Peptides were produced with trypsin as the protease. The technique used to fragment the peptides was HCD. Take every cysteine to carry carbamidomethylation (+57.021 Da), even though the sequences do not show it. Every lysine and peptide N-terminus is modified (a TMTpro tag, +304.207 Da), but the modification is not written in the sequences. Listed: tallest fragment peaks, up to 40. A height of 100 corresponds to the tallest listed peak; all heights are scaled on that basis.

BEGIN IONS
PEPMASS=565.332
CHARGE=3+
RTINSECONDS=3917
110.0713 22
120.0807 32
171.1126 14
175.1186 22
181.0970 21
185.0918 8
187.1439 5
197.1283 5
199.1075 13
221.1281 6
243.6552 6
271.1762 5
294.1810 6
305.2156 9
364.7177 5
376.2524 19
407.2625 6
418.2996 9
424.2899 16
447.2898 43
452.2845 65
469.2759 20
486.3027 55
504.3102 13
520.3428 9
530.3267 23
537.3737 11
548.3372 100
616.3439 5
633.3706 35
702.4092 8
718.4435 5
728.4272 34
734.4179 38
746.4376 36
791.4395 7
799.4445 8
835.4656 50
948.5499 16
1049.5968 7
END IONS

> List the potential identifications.
AATPTLTTFPTIR
Reliability: 0.99

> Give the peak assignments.
y1 (175.1186) | y4 (486.3027) | y4++ (243.6552) | y5 (633.3706) | y6 (734.4179) | y7 (835.4656) | y8 (948.5499) | y9 (1049.5968) | b1 (376.2524) | b2 (447.2898) | b3 (548.3372) | b5 (746.4376) | y2-NH3 (271.1762) | y4-NH3 (469.2759) | y5-NH3 (616.3439) | b3-H2O (530.3267) | b5-H2O (728.4272) | a3 (520.3428) | a5 (718.4435) | TP-CO internal (171.1126) | TP-H2O internal (181.0970) | TP internal (199.1075) | immonium F (120.0807) | intact tag (305.2156)

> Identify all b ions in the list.
b1, b2, b3 and b5.

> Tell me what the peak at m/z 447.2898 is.
What appears at m/z 447.2898 is b2, namely the first 2 residues (AA), charge 1+.

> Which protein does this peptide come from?
Coiled-coil domain-containing protein 71L (CCDC71L, Q8N9Z2), residues 183 to 195.